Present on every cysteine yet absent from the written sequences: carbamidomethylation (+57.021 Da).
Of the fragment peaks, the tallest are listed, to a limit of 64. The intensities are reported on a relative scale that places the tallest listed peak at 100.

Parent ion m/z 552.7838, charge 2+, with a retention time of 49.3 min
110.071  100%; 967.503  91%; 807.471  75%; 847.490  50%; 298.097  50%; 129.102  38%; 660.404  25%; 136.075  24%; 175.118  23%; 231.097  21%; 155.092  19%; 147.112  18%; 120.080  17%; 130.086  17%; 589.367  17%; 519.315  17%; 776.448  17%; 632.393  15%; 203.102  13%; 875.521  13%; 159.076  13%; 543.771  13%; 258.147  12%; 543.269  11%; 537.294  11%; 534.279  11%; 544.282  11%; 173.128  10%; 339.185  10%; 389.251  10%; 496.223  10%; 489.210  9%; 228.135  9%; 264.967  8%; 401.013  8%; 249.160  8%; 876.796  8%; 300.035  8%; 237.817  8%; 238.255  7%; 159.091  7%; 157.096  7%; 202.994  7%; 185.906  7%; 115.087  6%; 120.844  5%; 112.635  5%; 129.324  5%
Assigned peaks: y1 at 175.118; y3 at 389.251; y5 at 589.367; y6 at 660.404; y7 at 807.471; y8 at 967.503; b2 at 298.097; internal-AS at 159.076; Imm-H at 110.071; Imm-F at 120.080
Peptide: HCFASLLTR
Estimated confidence: 99%
Modified residues: only the fixed ones
Formula: C48H77N15O13S
Calculated mass: 1103.5546 Da
Error: -1.4 ppm
Share of listed intensity explained: 47%
Bond coverage: 6 of 8
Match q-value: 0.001
Protein match: Inward rectifier potassium channel 13 (KCNJ13, O60928)
Residues: 297-305
Observed mass: 1103.553 Da
Order not shown by the fragments: S5-L6, L7-T8

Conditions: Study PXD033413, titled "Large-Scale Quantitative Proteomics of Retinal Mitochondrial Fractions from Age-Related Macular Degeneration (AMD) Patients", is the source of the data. Sample: Homo sapiens. Cleaved with trypsin. The spectra were recorded on Orbitrap Fusion Lumos.